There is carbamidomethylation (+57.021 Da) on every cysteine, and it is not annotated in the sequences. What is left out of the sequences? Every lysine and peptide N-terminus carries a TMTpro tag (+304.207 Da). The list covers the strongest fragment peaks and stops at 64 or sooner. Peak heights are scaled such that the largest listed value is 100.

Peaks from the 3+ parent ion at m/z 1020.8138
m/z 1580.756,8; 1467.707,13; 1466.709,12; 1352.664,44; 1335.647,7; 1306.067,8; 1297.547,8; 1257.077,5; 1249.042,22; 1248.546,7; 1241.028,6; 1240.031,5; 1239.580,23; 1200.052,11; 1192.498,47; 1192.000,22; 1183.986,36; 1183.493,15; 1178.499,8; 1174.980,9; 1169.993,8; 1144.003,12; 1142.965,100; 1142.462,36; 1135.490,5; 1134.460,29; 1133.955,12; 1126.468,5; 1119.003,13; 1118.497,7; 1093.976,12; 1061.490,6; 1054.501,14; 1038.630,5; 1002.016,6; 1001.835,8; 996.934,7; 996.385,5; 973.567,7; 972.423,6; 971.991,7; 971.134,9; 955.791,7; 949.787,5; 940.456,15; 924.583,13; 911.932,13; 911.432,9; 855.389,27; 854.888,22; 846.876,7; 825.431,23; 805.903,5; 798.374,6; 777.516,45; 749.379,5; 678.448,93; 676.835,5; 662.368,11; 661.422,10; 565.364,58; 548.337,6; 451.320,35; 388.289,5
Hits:
#1 EDLYDNGQINNS[Phospho]CDNFVLNK	0.99
Mods: phosphorylation on S12 | Chemical formula: C115[13C]14H201N30[15N]4O47PS | Theoretical neutral mass: 3059.4193 Da | Precursor mass error: +0.1 ppm | Share of listed intensity explained: 50% | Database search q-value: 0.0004 | Taxon: Plasmodium falciparum | Order taken from the database: E1-L3, G7-Q8, S12-D14
What each peak is: 678.448 y3+, 565.364 y2+, 777.516 y4+, 1352.664 b9+, 451.320 y1+, 855.389 y11++ iso1, 1239.580 b8+, 825.431 b4+, 854.888 y11++, 940.456 b5+, 1054.501 b6+, 1467.707 b10+ iso1, 1119.003 y16++ iso1, 924.583 y5+, 911.932 y12++ iso1, 1466.709 b10+, 662.368 b3+, 661.422 y3-NH3+, 911.432 y12++, 1580.756 b11+, 1118.497 y16++, 1335.647 b9-NH3+, 548.337 y2-NH3+, 1038.630 y6+, 805.903 y11-H3PO4++

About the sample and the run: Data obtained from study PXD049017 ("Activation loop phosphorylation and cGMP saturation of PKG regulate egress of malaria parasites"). Biological source: Plasmodium falciparum 3D7. Recorded for this sample: strain: 3D7; material: schizonts; treatment: compound 2 for 2 h then washout for 15 min; extract: phosphopeptides (SMOAC TiO2 and Fe-NTA), high pH reversed-phase fraction; tmt mix: PKG-GFP control, pkg T695A and pkg T695E lines (rapamycin treated), 3 biological x 2 technical replicates; fraction: 4. For digestion, trypsin was used. The spectra come from Orbitrap Eclipse, and fragmentation was by CID.